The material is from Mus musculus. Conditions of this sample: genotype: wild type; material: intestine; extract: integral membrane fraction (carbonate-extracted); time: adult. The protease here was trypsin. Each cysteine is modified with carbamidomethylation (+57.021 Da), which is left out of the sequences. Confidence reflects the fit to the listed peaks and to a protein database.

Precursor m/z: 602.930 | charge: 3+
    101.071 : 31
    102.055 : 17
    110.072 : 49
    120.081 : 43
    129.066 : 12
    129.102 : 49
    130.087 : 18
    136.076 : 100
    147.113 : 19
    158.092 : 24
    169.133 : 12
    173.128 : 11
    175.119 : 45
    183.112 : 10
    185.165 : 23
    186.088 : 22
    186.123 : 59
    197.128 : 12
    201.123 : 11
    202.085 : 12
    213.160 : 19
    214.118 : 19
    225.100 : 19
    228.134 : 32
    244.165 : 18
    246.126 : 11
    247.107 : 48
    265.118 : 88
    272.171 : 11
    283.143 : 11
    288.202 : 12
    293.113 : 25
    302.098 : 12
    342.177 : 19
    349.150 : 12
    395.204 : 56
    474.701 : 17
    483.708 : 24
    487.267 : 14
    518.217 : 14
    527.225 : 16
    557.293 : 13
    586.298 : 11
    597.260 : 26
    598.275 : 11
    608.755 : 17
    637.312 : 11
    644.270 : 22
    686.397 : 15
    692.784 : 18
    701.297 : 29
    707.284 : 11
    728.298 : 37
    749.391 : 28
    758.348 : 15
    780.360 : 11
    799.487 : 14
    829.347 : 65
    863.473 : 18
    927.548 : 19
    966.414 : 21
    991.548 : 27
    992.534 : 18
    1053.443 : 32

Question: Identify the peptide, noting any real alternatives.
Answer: EYINAYSHTMSDYGR [0.99]

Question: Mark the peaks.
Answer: {"175.119": "y1", "395.204": "y3", "597.260": "y5", "728.298": "y6", "829.347": "y7", "966.414": "y8", "483.708": "y8^2+", "1053.443": "y9", "527.225": "y9^2+", "608.755": "y10^2+", "644.270": "y11^2+", "701.297": "y12^2+", "293.113": "b2", "158.092": "y1-NH3", "247.107": "y4-NH3^2+", "474.701": "y8-H2O^2+", "518.217": "y9-H2O^2+", "692.784": "y12-NH3^2+", "102.055": "a1", "265.118": "a2", "186.088": "NA internal", "225.100": "SH internal", "228.134": "IN internal", "349.150": "NAY internal", "110.072": "imm. H", "136.076": "imm. Y"}

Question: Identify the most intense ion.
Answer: The peak at m/z 136.076 is the ion imm. Y, which here means the immonium ion of tyrosine.

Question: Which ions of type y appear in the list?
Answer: y1, y3, y5, y6, y7, y8, y9, y10, y11 and y12.

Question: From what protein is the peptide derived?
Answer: Syntaxin-18 (Stx18, Q8VDS8), residues 73 to 87.

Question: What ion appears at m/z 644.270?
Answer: Ion y11^2+ is the peak at m/z 644.270: the last 11 residues (AYSHTMSDYGR), charge 2+.